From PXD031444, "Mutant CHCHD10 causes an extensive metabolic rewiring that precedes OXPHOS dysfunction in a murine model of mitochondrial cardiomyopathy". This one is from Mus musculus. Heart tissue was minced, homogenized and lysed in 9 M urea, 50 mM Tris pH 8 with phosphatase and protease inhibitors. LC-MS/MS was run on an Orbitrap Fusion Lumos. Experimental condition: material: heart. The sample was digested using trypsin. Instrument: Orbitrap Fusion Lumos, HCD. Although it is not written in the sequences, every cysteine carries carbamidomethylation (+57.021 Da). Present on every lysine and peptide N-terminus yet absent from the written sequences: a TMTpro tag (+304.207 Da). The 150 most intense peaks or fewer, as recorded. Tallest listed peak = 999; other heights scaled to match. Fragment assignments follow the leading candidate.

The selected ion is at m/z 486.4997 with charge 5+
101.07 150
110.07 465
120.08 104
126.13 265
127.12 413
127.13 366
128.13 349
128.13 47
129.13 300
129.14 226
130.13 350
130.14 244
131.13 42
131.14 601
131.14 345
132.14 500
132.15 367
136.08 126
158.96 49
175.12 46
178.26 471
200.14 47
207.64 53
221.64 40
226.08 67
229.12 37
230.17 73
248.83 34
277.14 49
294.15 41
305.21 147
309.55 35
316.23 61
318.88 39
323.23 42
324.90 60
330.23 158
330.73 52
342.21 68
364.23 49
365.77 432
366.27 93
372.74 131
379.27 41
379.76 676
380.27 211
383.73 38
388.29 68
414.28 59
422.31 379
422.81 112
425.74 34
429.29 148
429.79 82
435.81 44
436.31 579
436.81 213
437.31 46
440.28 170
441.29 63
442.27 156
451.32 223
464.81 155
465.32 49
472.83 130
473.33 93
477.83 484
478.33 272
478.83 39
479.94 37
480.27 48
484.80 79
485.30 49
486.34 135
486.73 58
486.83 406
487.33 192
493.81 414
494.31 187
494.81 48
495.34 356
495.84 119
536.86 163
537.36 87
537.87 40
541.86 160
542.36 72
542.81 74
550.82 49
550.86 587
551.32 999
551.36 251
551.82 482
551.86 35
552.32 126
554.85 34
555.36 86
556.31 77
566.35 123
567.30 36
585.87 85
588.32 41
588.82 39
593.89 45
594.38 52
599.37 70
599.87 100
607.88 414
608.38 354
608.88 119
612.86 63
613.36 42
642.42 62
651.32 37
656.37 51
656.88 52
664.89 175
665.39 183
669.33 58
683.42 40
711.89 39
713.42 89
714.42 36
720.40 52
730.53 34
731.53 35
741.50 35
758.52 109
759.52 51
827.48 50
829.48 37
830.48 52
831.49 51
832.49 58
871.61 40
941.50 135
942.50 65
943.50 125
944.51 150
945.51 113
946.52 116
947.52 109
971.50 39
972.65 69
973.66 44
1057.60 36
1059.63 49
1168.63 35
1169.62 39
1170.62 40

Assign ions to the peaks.
451.32 -> y_1 +K, 372.74 -> y_3++ +HR, 248.83 -> y_3+++, 429.29 -> y_4++ +L, 493.81 -> y_5++ +E, 551.32 -> y_6++ +D, 664.89 -> y_8++ +NI, 330.23 -> b_3++ +RVV, 758.52 -> b_4 +V, 379.76 -> b_4++, 871.61 -> b_5 +I, 436.31 -> b_5++, 972.65 -> b_6 +T, 550.86 -> b_7++ +Q, 607.88 -> b_8++ +N, 364.23 -> y_3-NH3++, 484.80 -> y_5-H2O++, 542.81 -> y_6-NH3++, 656.37 -> y_8-NH3++, 720.40 -> y_9-NH3++, 642.42 -> b_3-NH3, 741.50 -> b_4-NH3, 477.83 -> b_6-H2O++, 541.86 -> b_7-H2O++, 599.37 -> b_8-NH3++, 713.42 -> b_10-NH3++, 730.53 -> a_4, 229.12 -> internal ID, 101.07 -> Imm-Q, 110.07 -> Imm-H, 305.21 -> intact tag, 126.13 -> reporter, 127.12 -> reporter, 127.13 -> reporter, 128.13 -> reporter, 128.13 -> reporter, 129.13 -> reporter, 129.14 -> reporter, 130.13 -> reporter, 130.14 -> reporter, 131.13 -> reporter, 131.14 -> reporter, 131.14 -> reporter, 132.14 -> reporter, 132.15 -> reporter, 330.73 -> b_3++ isotope, 380.27 -> b_4++ isotope, 429.79 -> y_4++ isotope, 436.81 -> b_5++ isotope, 437.31 -> b_5++ 2nd isotope, 478.33 -> b_6-H2O++ isotope, 478.83 -> b_6-H2O++ 2nd isotope, 494.31 -> y_5++ isotope, 494.81 -> y_5++ 2nd isotope, 542.36 -> b_7-H2O++ isotope, 551.36 -> b_7++ isotope, 551.82 -> y_6++ isotope, 551.86 -> b_7++ 2nd isotope, 552.32 -> y_6++ 2nd isotope, 599.87 -> b_8-NH3++ isotope, 608.38 -> b_8++ isotope, 608.88 -> b_8++ 2nd isotope, 665.39 -> y_8++ isotope, 759.52 -> b_4 isotope, 973.66 -> b_6 isotope

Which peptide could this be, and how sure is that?
RVVVITQNIDELHRK
Match confidence: confident
Close rivals: none found

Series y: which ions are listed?
y1, y3, y4, y5, y6 and y8.

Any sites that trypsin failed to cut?
Missed after R1 and R14; count 2.